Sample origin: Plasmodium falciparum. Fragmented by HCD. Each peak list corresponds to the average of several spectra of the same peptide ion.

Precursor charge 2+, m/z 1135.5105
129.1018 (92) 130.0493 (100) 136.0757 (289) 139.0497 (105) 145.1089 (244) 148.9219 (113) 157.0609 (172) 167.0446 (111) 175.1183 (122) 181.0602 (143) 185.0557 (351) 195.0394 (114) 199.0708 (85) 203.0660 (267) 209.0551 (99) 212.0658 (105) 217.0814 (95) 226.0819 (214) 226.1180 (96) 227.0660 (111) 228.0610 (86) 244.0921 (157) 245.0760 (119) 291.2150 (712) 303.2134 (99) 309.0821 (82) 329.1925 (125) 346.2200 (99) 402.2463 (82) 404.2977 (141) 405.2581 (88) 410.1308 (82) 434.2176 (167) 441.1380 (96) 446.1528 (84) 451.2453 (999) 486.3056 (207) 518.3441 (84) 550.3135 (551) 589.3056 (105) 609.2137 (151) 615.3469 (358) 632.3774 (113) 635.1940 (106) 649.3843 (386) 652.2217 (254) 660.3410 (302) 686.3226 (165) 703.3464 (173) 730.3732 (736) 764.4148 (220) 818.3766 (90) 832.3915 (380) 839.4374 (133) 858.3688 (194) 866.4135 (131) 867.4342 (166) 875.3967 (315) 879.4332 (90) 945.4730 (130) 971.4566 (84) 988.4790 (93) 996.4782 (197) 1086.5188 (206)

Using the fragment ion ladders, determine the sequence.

The uncharged mass of the precursor at m/z 1135.5105 (2+) is 2269.006 Da.

y series, C-terminal residue first, counted from water plus a proton (19.018):
y1 291.2150: +272.1972 = K(+144.10)
y 451.2453: +160.0303 = possibly C + G (order not shown)
y 550.3135: +99.0682 = V
y 649.3843: +99.0708 = V
y 764.4148: +115.0305 = D
y 879.4332: +115.0184 = D
Last y ion to MH+: 1390.58 = an unresolved gap

b ions: N-terminus first, starting mass one proton (1.007):
b 486.3056: +485.2983 = an unresolved gap
b 615.3469: +129.0413 = E
b 730.3732: +115.0263 = D
b 867.4342: +137.0610 = H
b 996.4782: +129.0440 = E

Joining the ladders at b 996.4782 and y 879.4332: 395.11 = an unresolved gap

Sequence with mass gaps: <gap 485.2983>EDHE<gap 395.11>DDVV<gap 160.0303>K(itraq4).

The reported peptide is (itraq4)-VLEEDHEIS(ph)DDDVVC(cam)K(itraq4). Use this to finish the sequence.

- (itraq4)-VLE: calculated 485.297, observed 485.2983
- IS(ph)D: calculated 395.109, observed 395.11
- C(cam): calculated 160.031, observed 160.0303
The whole peptide comes to 2269.006 Da, against 2269.006 measured.

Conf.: 0.99
Peak labels: tag ion at 145.1089, int(ED-CO) at 217.0814, int(ED-H2O) at 227.0660, int(ED) at 245.0760, y1 at 291.2150, int(EIS(ph)) at 410.1308, y2-NH3 at 434.2176, y2 at 451.2453, b3 at 486.3056, y3 at 550.3135, b4 at 615.3469, y4 at 649.3843, b5 at 730.3732, y5 at 764.4148, a6 at 839.4374, b6 at 867.4342, y6 at 879.4332, b7 at 996.4782, precursor-H3PO4^2 at 1086.5188